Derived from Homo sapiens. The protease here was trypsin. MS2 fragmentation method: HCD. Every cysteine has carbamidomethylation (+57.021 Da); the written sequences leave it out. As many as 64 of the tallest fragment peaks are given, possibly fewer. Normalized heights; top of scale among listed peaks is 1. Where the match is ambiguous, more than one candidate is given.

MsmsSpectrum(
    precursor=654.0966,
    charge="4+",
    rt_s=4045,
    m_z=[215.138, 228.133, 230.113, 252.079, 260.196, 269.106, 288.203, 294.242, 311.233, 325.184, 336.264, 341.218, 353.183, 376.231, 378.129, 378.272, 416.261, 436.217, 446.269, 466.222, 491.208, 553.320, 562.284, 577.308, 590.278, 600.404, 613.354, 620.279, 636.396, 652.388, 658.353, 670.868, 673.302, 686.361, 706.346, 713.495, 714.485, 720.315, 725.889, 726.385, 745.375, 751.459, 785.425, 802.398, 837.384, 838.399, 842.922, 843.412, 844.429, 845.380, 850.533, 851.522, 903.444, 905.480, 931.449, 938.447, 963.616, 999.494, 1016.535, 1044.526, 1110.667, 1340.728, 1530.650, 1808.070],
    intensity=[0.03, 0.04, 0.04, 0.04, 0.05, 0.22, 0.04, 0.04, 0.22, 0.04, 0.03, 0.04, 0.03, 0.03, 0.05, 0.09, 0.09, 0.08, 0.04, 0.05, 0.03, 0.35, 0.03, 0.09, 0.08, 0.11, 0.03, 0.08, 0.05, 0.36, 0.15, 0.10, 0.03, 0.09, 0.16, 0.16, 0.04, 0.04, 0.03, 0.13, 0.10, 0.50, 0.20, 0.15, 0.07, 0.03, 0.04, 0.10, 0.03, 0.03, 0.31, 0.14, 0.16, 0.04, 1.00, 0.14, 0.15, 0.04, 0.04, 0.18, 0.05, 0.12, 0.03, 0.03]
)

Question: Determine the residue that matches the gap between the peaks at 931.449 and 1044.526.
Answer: The residue mass of leucine or isoleucine (L/I) is 113.084, which matches the gap of 113.077.

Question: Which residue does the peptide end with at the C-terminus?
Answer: Arginine [R].

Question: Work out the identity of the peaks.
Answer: 288.203 y2 | 416.261 y3 | 553.320 y4 | 652.388 y5 | 751.459 y6 | 376.231 y6 2+ | 850.533 y7 | 963.616 y8 | 1110.667 y9 | 613.354 y10 2+ | 1340.728 y11 | 670.868 y11 2+ | 785.425 y13 2+ | 658.353 b6 | 745.375 b7 | 802.398 b8 | 931.449 b9 | 466.222 b9 2+ | 1044.526 b10 | 725.889 y12-H2O 2+ | 726.385 y12-NH3 2+ | 1016.535 a10 | 215.138 internal-IT | 230.113 internal-TQ | 378.129 internal-DDF

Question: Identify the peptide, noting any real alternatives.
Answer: TSERLASGEITQDDFLVVVHQIR
ID confidence: near certain, 99%

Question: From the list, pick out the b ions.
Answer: b6, b7, b8, b9 and b10.

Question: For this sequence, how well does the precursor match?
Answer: m/z calculated: 654.0962. Resulting error: +0.6 ppm.

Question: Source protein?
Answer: Pre-mRNA cleavage complex 2 protein Pcf11 (PCF11, O94913), residues 668 to 690.

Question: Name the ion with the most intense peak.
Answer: m/z 931.449 is due to b9, that is, the first 9 residues (TSERLASGE), charge 1+.